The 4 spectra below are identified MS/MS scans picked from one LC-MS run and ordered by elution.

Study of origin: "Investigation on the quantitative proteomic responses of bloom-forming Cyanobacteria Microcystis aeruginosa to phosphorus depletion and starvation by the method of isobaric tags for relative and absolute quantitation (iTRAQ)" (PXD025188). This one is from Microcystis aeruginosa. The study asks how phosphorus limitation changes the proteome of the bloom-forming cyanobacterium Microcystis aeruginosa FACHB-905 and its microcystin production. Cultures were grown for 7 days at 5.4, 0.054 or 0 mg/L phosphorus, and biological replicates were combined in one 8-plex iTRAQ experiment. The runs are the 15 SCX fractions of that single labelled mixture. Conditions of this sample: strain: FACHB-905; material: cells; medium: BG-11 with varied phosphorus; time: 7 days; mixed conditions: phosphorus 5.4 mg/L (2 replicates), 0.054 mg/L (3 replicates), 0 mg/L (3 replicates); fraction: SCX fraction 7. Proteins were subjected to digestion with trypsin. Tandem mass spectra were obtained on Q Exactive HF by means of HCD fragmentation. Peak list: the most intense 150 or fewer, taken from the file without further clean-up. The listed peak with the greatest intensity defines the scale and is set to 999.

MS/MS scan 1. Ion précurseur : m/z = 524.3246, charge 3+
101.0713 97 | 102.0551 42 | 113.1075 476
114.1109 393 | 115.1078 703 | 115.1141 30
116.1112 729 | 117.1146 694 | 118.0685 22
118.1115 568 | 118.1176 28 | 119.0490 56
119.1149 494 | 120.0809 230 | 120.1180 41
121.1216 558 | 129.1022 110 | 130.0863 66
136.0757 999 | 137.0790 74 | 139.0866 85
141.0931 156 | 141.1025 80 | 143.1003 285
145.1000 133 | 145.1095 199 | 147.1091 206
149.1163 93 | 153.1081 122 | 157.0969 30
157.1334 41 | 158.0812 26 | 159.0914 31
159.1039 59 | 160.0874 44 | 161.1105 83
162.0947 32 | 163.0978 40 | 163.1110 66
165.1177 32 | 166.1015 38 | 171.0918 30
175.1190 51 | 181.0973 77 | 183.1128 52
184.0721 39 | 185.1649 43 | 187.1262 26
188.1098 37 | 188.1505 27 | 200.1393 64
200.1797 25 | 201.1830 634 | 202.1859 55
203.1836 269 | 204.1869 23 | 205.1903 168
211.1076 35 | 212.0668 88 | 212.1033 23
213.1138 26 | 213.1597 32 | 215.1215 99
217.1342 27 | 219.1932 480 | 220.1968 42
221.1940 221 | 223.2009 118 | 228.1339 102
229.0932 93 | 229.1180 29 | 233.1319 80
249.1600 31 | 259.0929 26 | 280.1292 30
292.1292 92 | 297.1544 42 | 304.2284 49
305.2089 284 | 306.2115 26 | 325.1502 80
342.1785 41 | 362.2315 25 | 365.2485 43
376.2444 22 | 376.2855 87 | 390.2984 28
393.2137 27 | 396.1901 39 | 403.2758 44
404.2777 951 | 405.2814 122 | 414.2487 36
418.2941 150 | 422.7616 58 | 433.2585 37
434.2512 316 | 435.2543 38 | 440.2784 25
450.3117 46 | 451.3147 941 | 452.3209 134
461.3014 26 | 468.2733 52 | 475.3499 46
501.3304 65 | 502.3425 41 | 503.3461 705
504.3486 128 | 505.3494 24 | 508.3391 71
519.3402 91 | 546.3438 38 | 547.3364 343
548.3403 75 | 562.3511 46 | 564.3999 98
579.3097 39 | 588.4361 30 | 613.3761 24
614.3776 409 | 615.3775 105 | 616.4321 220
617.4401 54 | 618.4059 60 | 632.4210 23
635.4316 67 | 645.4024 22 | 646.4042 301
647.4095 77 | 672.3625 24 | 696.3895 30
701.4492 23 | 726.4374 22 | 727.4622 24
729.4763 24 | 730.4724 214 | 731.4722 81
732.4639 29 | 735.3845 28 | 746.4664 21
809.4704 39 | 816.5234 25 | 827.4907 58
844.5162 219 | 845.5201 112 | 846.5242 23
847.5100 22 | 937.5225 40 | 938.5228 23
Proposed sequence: [iTRAQ8plex]-VVLNNLYK[iTRAQ8plex] 0.90
Error: -11.7 ppm; Backbone bonds with an ion: 7 of 7; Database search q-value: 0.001; Observed mass: 1569.952 Da; Stretches of unproven order: none
Fragment assignments:
| m/z | ion |
|---|---|
| 113.11 | reporter ion |
| 114.11 | reporter ion |
| 115.11 | reporter ion |
| 115.11 | reporter ion |
| 116.11 | reporter ion |
| 117.11 | reporter ion |
| 118.11 | reporter ion |
| 118.12 | reporter ion |
| 119.11 | reporter ion |
| 120.12 | reporter ion |
| 121.12 | reporter ion |
| 136.08 | imm(Y) |
| 137.08 | imm(Y) isotope |
| 305.21 | tag ion |
| 306.21 | tag ion isotope |
| 376.29 | a1 |
| 404.28 | b1 |
| 405.28 | b1 isotope |
| 451.31 | y1 |
| 452.32 | y1 isotope |
| 475.35 | a2 |
| 503.35 | b2 |
| 504.35 | b2 isotope |
| 505.35 | b2 2nd isotope |
| 588.44 | a3 |
| 614.38 | y2 |
| 615.38 | y2 isotope |
| 616.43 | b3 |
| 617.44 | b3 isotope |
| 727.46 | y3 |
| 730.47 | b4 |
| 731.47 | b4 isotope |
| 816.52 | a5 |
| 827.49 | b5-NH3 |
| 844.52 | b5 |
| 845.52 | b5 isotope |
| 846.52 | b5 2nd isotope |

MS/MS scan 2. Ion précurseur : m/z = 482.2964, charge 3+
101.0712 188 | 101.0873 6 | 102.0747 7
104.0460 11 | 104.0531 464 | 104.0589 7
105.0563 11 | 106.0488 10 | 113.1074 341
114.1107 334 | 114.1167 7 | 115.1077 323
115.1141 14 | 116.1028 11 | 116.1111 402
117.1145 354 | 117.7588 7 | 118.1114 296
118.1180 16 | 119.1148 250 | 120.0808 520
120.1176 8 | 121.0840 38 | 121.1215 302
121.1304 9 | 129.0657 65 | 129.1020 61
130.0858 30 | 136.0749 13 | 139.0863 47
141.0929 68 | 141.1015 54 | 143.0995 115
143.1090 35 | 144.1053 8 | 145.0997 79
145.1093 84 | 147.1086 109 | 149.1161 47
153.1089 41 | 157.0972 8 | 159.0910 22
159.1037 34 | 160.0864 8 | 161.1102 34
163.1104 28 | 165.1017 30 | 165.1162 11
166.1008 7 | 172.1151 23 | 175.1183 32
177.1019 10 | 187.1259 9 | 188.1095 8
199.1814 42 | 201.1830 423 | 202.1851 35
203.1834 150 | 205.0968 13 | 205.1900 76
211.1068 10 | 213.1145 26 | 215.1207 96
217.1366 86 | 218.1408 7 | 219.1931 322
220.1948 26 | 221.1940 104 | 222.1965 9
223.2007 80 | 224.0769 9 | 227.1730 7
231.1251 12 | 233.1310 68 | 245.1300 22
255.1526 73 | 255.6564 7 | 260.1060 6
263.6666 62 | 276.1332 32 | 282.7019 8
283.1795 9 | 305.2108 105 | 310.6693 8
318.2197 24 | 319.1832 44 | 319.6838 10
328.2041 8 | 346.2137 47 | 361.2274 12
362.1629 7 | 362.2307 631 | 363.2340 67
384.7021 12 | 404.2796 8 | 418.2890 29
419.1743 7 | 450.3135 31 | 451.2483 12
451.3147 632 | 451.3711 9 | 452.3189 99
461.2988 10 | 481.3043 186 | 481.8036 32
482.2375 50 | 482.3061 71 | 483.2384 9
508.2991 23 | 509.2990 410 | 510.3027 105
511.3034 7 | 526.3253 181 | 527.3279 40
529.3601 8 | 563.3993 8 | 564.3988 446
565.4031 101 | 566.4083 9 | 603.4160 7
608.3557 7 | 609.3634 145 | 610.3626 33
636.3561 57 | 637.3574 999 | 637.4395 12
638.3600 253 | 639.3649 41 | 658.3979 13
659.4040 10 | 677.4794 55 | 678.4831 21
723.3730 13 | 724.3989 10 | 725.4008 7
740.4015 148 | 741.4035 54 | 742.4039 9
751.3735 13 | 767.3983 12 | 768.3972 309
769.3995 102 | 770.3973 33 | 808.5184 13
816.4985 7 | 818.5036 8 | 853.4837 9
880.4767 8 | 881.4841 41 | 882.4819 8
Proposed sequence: [iTRAQ8plex]-GFQMILK[iTRAQ8plex] 0.99
Error: -4.1 ppm; Backbone bonds with an ion: 6 of 6; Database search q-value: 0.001; Observed mass: 1443.867 Da; Stretches of unproven order: none
Fragment assignments:
| m/z | ion |
|---|---|
| 101.07 | imm(Q) |
| 102.07 | imm(Q) isotope |
| 104.05 | imm(M) |
| 105.06 | imm(M) isotope |
| 113.11 | reporter ion |
| 114.11 | reporter ion |
| 114.12 | reporter ion |
| 115.11 | reporter ion |
| 115.11 | reporter ion |
| 116.10 | reporter ion |
| 116.11 | reporter ion |
| 117.11 | reporter ion |
| 118.11 | reporter ion |
| 118.12 | reporter ion |
| 119.11 | reporter ion |
| 120.12 | reporter ion |
| 121.12 | reporter ion |
| 217.14 | internal MI-CO |
| 218.14 | internal MI-CO isotope |
| 227.17 | internal IL |
| 245.13 | internal MI |
| 260.11 | internal QM |
| 276.13 | internal FQ |
| 282.70 | y2^2+ |
| 305.21 | tag ion |
| 362.23 | b1 |
| 363.23 | b1 isotope |
| 451.31 | y1 |
| 452.32 | y1 isotope |
| 509.30 | b2 |
| 510.30 | b2 isotope |
| 511.30 | b2 2nd isotope |
| 564.40 | y2 |
| 565.40 | y2 isotope |
| 566.41 | y2 2nd isotope |
| 609.36 | a3 |
| 610.36 | a3 isotope |
| 637.36 | b3 |
| 638.36 | b3 isotope |
| 639.36 | b3 2nd isotope |
| 677.48 | y3 |
| 678.48 | y3 isotope |
| 740.40 | a4 |
| 741.40 | a4 isotope |
| 742.40 | a4 2nd isotope |
| 751.37 | b4-NH3 |
| 768.40 | b4 |
| 769.40 | b4 isotope |
| 770.40 | b4 2nd isotope |
| 808.52 | y4 |
| 853.48 | a5 |
| 881.48 | b5 |
| 882.48 | b5 isotope |

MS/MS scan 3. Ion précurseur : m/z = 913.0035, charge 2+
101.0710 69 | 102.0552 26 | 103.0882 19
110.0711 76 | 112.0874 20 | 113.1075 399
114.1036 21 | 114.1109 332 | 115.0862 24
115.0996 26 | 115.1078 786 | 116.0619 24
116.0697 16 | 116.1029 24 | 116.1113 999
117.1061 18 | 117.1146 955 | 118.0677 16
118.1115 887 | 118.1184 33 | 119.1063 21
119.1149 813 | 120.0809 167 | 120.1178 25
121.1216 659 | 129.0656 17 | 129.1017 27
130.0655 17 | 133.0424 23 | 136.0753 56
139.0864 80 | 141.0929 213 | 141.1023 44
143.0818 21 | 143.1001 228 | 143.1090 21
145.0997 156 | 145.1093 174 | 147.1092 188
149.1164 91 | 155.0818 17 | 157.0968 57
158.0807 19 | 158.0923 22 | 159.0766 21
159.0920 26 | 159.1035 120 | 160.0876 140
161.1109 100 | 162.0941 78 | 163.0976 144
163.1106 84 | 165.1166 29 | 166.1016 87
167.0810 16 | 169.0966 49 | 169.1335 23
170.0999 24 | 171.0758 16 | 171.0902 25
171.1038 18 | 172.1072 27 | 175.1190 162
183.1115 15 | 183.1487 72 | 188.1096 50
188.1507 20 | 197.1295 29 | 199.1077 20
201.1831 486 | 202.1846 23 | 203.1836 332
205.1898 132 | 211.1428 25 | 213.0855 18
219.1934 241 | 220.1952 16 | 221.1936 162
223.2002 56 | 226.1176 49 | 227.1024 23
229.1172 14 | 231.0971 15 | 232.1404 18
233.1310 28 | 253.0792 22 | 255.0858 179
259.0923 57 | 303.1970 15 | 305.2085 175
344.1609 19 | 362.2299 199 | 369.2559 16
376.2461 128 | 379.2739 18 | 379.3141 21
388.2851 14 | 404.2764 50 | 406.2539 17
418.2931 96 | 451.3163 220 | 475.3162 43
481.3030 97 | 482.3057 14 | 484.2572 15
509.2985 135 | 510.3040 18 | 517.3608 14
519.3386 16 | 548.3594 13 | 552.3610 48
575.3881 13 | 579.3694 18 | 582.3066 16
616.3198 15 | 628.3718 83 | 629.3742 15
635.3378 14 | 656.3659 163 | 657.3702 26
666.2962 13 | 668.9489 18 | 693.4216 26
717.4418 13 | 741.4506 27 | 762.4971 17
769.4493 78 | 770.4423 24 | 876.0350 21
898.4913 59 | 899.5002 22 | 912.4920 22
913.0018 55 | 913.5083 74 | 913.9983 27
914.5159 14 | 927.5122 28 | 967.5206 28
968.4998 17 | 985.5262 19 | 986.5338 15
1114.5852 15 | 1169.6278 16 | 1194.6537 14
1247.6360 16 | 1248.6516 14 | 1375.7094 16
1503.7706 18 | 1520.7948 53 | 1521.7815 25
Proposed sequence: [iTRAQ8plex]-GFFLESFNQK[iTRAQ8plex] 0.99
Error: -5.9 ppm; Backbone bonds with an ion: 9 of 9; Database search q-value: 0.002; Observed mass: 1823.992 Da; Stretches of unproven order: none
Fragment assignments:
| m/z | ion |
|---|---|
| 101.07 | imm(Q) |
| 102.06 | imm(E) |
| 113.11 | reporter ion |
| 114.10 | reporter ion |
| 114.11 | reporter ion |
| 115.11 | reporter ion |
| 116.10 | reporter ion |
| 116.11 | reporter ion |
| 117.11 | reporter ion |
| 117.11 | reporter ion |
| 118.11 | reporter ion |
| 118.12 | reporter ion |
| 119.11 | reporter ion |
| 119.11 | reporter ion |
| 120.12 | reporter ion |
| 121.12 | reporter ion |
| 305.21 | tag ion |
| 362.23 | b1 |
| 451.32 | y1 |
| 481.30 | a2 |
| 482.31 | a2 isotope |
| 509.30 | b2 |
| 510.30 | b2 isotope |
| 579.37 | y2 |
| 628.37 | a3 |
| 629.37 | a3 isotope |
| 656.37 | b3 |
| 657.37 | b3 isotope |
| 693.42 | y3 |
| 741.45 | a4 |
| 769.45 | b4 |
| 898.49 | b5 |
| 899.50 | b5 isotope |
| 913.00 | precursor^2+ |
| 913.51 | precursor^2+ isotope |
| 927.51 | y5 |
| 967.52 | b6-H2O |
| 985.53 | b6 |
| 986.53 | b6 isotope |
| 1114.59 | b7-H2O |
| 1169.63 | y7 |

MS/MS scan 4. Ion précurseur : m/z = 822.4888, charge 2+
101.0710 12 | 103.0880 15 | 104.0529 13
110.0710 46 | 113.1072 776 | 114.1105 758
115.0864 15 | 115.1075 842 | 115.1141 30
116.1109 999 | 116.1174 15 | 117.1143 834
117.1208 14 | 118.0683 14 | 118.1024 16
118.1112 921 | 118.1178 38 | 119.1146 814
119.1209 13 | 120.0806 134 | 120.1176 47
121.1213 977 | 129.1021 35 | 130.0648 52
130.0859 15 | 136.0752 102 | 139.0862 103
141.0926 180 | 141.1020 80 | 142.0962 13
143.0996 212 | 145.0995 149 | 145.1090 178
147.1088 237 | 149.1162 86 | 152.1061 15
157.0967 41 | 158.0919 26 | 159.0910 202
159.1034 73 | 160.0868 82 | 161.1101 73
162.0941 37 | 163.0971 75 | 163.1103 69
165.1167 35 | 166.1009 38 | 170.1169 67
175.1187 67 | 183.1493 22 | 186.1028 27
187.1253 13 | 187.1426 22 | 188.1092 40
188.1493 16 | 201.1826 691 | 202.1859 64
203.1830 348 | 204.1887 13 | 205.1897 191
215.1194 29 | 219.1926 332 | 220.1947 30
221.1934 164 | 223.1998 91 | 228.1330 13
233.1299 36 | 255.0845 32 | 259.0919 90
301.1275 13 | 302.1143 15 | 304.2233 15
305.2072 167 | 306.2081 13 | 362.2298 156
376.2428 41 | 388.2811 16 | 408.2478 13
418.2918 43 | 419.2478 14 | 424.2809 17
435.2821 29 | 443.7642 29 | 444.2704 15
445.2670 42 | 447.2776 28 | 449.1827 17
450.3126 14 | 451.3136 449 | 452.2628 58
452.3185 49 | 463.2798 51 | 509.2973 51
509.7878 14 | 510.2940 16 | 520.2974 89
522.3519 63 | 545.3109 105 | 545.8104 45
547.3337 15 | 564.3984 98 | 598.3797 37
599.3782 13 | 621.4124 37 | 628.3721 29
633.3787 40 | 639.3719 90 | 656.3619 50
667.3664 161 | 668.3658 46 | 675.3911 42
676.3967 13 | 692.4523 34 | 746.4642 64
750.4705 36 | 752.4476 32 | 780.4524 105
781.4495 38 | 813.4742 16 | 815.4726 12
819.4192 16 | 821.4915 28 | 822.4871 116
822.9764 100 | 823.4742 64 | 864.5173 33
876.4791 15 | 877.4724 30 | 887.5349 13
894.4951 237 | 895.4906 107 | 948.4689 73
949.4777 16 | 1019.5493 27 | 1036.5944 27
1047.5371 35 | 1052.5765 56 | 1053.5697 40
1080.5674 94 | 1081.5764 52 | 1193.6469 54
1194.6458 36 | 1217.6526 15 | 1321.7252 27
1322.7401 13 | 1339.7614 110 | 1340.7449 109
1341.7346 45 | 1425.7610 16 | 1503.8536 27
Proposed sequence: [iTRAQ8plex]-GTGFLNWLK[iTRAQ8plex] 0.99
Error: -1.6 ppm; Backbone bonds with an ion: 8 of 8; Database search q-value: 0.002; Observed mass: 1642.963 Da; Stretches of unproven order: none
Fragment assignments:
| m/z | ion |
|---|---|
| 113.11 | reporter ion |
| 114.11 | reporter ion |
| 115.11 | reporter ion |
| 115.11 | reporter ion |
| 116.11 | reporter ion |
| 116.12 | reporter ion |
| 117.11 | reporter ion |
| 117.12 | reporter ion |
| 118.10 | reporter ion |
| 118.11 | reporter ion |
| 118.12 | reporter ion |
| 119.11 | reporter ion |
| 119.12 | reporter ion |
| 120.12 | reporter ion |
| 121.12 | reporter ion |
| 159.09 | imm(W) |
| 305.21 | tag ion |
| 306.21 | tag ion isotope |
| 362.23 | b1 |
| 435.28 | a2 |
| 445.27 | b2-H2O |
| 451.31 | y1 |
| 452.32 | y1 isotope |
| 463.28 | b2 |
| 520.30 | b3 |
| 564.40 | y2 |
| 639.37 | a4 |
| 667.37 | b4 |
| 668.37 | b4 isotope |
| 750.47 | y3 |
| 780.45 | b5 |
| 781.45 | b5 isotope |
| 813.47 | precursor-H2O^2+ |
| 822.49 | precursor^2+ |
| 864.52 | y4 |
| 876.48 | b6-H2O |
| 877.47 | b6-NH3 |
| 894.50 | b6 |
| 895.49 | b6 isotope |
| 1052.58 | a7 |
| 1080.57 | b7 |
| 1081.58 | b7 isotope |
| 1193.65 | b8 |
| 1194.65 | b8 isotope |